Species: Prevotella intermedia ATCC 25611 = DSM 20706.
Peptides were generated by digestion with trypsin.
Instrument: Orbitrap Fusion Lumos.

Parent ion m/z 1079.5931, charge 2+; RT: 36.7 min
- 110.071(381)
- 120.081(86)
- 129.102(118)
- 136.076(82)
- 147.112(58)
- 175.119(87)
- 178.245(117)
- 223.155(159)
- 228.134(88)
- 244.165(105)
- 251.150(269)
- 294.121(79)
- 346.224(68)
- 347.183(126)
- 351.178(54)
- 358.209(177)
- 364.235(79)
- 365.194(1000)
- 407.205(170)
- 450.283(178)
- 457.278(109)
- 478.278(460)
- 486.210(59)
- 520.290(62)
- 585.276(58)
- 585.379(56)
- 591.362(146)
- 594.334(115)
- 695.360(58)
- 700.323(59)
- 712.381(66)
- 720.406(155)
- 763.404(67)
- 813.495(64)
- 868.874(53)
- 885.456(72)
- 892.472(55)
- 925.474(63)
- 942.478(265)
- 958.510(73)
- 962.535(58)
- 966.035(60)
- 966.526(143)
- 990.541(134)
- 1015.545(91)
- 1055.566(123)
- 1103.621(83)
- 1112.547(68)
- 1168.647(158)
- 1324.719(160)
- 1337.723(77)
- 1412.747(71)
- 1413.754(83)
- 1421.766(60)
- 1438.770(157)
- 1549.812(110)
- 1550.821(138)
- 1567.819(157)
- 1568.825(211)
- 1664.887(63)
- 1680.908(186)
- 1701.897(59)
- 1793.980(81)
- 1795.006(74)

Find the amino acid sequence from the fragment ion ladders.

The precursor ion (m/z 1079.5931, charge 2+) has a neutral mass of 2157.172 Da.

y ladder (C-terminus first), start = water + proton (19.018):
y1 147.112: +128.094 = K
y2 244.165: +97.053 = P
y3 358.209: +114.044 = N
y4 457.278: +99.069 = V
y5 594.334: +137.056 = H
y ion 885.456: +291.122 = a mass that would fit Q + Y
y ion 942.478: +57.022 = G
y ion 1055.566: +113.088 = L/I
y ion 1168.647: +113.081 = L/I
y ion 1324.719: +156.072 = a mass that would fit G + V
y ion 1438.770: +114.051 = N
y ion 1567.819: +129.049 = E
y ion 1680.908: +113.089 = L/I
y ion 1793.980: +113.072 = L/I
The last y ion falls 364.20 short of MH+, which corresponds to a gap, left open

b-ion ladder, read starting at the N-terminus, from a single proton (1.007):
b2 228.134: +227.127 = a mass that would fit A + R, or L/I + N, or Q + V
b3 365.194: +137.060 = H
b4 478.278: +113.084 = L/I
b5 591.362: +113.084 = L/I
b6 720.406: +129.044 = E
b ion 990.541: +270.135 = a mass that would fit N + R
b ion 1103.621: +113.080 = L/I
b ion 1701.897: +598.276 = a gap, left open

What the steps support is [227.127 Da]HLLEN[156.072 Da]LLG[291.122 Da]HVNPK; they leave the rest open. Each L may be isoleucine.

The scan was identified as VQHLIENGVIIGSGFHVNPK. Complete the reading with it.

- VQ: calculated 227.127, observed 227.127
- GV: calculated 156.090, observed 156.072
- SGF: calculated 291.122, observed 291.122
The whole peptide comes to 2157.169 Da, against 2157.172 measured.

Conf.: near certain, 99%
Peaks accounted for:
| m/z | ion |
|---|---|
| 110.071 | imm. H |
| 120.081 | imm. F |
| 129.102 | y1-H2O |
| 147.112 | y1 |
| 223.155 | int(HL-CO) |
| 228.134 | b2 |
| 244.165 | y2 |
| 251.150 | int(HL) |
| 347.183 | b3-H2O |
| 351.178 | int(HVN) |
| 358.209 | y3 |
| 364.235 | int(HLI) |
| 365.194 | b3 |
| 450.283 | a4 |
| 457.278 | y4 |
| 478.278 | b4 |
| 591.362 | b5 |
| 594.334 | y5 |
| 720.406 | b6 |
| 885.456 | y8 |
| 892.472 | b17-NH3^2 |
| 942.478 | y9 |
| 962.535 | a9 |
| 966.035 | y18^2 |
| 990.541 | b9 |
| 1055.566 | y10 |
| 1103.621 | b10 |
| 1168.647 | y11 |
| 1324.719 | y13 |
| 1421.766 | y14-NH3 |
| 1438.770 | y14 |
| 1549.812 | y15-H2O |
| 1550.821 | y15-H2O iso1 |
| 1567.819 | y15 |
| 1568.825 | y15 iso1 |
| 1680.908 | y16 |
| 1701.897 | b16 |
| 1793.980 | y17 |